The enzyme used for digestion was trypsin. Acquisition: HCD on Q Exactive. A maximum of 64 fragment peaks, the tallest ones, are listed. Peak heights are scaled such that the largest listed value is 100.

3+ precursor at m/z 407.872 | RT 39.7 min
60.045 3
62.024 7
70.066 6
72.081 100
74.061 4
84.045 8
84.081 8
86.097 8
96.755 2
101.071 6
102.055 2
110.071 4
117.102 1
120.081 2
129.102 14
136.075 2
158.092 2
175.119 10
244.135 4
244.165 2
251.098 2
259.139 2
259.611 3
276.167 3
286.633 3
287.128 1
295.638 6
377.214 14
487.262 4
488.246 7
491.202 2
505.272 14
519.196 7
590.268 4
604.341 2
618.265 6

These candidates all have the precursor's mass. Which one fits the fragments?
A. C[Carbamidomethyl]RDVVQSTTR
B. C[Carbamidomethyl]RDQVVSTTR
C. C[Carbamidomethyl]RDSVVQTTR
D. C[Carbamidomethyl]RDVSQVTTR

C: C[Carbamidomethyl]RDSVVQTTR. Count of matched b and y ions: 3 for A, 3 for B, 7 for C and 5 for D.

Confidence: very high, 99%
Fragment annotation: imm. S = 60.045 | imm. V = 72.081 | imm. T = 74.061 | imm. Q-NH3 = 84.045 | imm. Q = 101.071 | y1-NH3 = 158.092 | y1 = 175.119 | y4-H2O^2 = 244.135 | b4-H2O^2 = 251.098 | y2-NH3 = 259.139 | y2 = 276.167 | y3 = 377.214 | y4-H2O = 487.262 | y4-NH3 = 488.246 | a4 = 491.202 | y4 = 505.272 | b4 = 519.196 | a5 = 590.268 | y5 = 604.341 | b5 = 618.265